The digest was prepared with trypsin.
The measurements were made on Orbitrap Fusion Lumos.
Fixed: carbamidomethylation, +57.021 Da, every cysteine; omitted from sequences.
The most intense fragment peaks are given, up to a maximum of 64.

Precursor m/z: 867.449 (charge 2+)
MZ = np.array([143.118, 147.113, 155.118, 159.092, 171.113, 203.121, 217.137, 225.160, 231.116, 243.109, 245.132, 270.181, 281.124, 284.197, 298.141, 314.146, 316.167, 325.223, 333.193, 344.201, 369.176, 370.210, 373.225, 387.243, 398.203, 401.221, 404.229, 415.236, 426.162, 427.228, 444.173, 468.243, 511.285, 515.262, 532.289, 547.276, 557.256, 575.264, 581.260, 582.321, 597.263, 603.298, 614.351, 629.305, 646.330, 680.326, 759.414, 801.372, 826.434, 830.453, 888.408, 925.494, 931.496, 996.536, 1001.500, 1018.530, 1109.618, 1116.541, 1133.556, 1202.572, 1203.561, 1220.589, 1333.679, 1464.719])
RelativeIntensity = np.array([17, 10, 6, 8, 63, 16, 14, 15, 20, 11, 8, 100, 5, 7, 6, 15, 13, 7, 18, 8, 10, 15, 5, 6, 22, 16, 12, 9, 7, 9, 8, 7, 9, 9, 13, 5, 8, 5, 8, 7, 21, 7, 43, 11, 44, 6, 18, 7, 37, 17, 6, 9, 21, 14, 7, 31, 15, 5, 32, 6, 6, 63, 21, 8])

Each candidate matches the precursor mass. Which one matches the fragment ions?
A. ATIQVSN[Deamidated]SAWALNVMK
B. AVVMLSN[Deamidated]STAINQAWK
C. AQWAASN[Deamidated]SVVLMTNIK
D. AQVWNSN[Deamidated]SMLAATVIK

It's B: AVVMLSN[Deamidated]STAINQAWK. Counting the matched b and y ions gives 1 for A, 16 for B, 1 for C and 2 for D.

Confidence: 98%
Interpreted peaks: b3 (270.181), b2 (171.113), y11 (1220.589), y5 (646.330), y10 (1133.556), y9 (1018.530), y12 (1333.679), y8 (931.496), internal VM (231.116), y2 (333.193), y6 (759.414), y7 (830.453), a2 (143.118), b4 (401.221), internal VM-CO (203.121), internal NQA (314.146), internal ML-CO (217.137), y2-NH3 (316.167), y4 (532.289), y3 (404.229), y5-NH3 (629.305), internal NQ (243.109), y1 (147.113), internal AINQ (427.228), y4-NH3 (515.262), y13 (1464.719), internal VML (344.201), imm(W) (159.092), internal ML (245.132), y9-NH3 (1001.500), y11-NH3 (1203.561), y11-H2O (1202.572), a4 (373.225), y10-NH3 (1116.541)